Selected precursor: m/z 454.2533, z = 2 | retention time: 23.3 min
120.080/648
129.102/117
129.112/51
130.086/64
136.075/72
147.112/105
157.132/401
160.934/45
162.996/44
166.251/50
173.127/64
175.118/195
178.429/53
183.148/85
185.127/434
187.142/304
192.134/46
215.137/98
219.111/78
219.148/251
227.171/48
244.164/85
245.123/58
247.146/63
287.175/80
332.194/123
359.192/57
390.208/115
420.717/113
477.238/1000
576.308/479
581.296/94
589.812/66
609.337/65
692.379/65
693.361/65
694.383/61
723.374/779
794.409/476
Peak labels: {"y1 +R": 175.118, "y4 +GAS": 390.208, "y5 +S": 477.238, "y6 +V": 576.308, "y7 +F": 723.374, "y8 +A": 794.409, "b2 +IA": 185.127, "b3 +F": 332.194, "y2-NH3": 245.123, "a2": 157.132, "internal AF": 219.111, "imm. F": 120.080, "imm. R": 129.112}
Rank 1: IAFVSGASR - almost certain
Modifications: none | Mass error: -0.3 ppm | Matched intensity: 68% | Measured neutral mass: 906.492 Da | Residues whose order the peaks leave open: G6-S8

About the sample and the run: The peptides result from digestion with trypsin. For these measurements the instrument was Orbitrap Exploris 480 and fragmentation was done by HCD.